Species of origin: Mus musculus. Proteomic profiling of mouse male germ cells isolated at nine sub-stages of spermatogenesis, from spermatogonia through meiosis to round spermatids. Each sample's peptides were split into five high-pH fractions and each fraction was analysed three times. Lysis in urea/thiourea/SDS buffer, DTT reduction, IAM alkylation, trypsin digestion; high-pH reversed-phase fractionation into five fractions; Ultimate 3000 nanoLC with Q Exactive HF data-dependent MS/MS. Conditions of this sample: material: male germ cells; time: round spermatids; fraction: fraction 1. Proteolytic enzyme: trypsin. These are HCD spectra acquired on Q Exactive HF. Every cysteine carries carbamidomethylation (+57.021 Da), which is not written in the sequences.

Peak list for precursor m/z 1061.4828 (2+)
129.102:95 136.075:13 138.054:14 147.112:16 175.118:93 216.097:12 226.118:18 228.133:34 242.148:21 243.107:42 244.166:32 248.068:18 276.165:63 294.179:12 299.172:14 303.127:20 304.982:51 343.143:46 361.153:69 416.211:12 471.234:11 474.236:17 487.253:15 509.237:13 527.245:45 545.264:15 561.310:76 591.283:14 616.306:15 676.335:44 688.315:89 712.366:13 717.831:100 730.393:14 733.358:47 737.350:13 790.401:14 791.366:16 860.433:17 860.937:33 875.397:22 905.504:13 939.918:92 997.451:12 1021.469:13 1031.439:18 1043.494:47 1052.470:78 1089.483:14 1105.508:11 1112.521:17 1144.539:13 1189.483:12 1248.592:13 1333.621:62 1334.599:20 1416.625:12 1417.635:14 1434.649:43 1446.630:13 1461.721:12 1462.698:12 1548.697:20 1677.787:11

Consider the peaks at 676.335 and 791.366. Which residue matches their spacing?
The separation is 115.031, consistent with aspartate (D) at residue mass 115.027.

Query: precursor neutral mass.
2120.951 Da, calculated as (m/z − 1.00728) × 2.

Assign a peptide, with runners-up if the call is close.
KDELSDWSLAGEDDRETR - 0.99

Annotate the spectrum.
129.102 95 ?
136.075 13 ?
138.054 14 ?
147.112 16 ?
175.118 93 y1
216.097 12 ?
226.118 18 b2-H2O
228.133 34 ?
242.148 21 internal LAG
243.107 42 ?
244.166 32 ?
248.068 18 ?
276.165 63 y2
294.179 12 ?
299.172 14 ?
303.127 20 ?
304.982 51 ?
343.143 46 ?
361.153 69 ?
416.211 12 ?
471.234 11 ?
474.236 17 ?
487.253 15 ?
509.237 13 ?
527.245 45 ?
545.264 15 ?
561.310 76 y4
591.283 14 ?
616.306 15 ?
676.335 44 y5
688.315 89 b6
712.366 13 ?
717.831 100 y12(2+)
730.393 14 ?
733.358 47 ?
737.350 13 ?
790.401 14 ?
791.366 16 y6
860.433 17 ?
860.937 33 ?
875.397 22 y15(2+)
905.504 13 ?
939.918 92 y16(2+)
997.451 12 y17(2+)
1021.469 13 ?
1031.439 18 y9-NH3
1043.494 47 ?
1052.470 78 p-H2O(2+)
1089.483 14 ?
1105.508 11 ?
1112.521 17 ?
1144.539 13 y10-NH3
1189.483 12 ?
1248.592 13 y11
1333.621 62 ?
1334.599 20 ?
1416.625 12 y12-H2O
1417.635 14 y12-NH3
1434.649 43 y12
1446.630 13 b13
1461.721 12 ?
1462.698 12 ?
1548.697 20 ?
1677.787 11 ?

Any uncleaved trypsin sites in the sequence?
Yes, 2; the enzyme did not cut after K1 and R15.

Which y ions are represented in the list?
y1, y2, y4, y5, y6, y11, y12, y15, y16 and y17.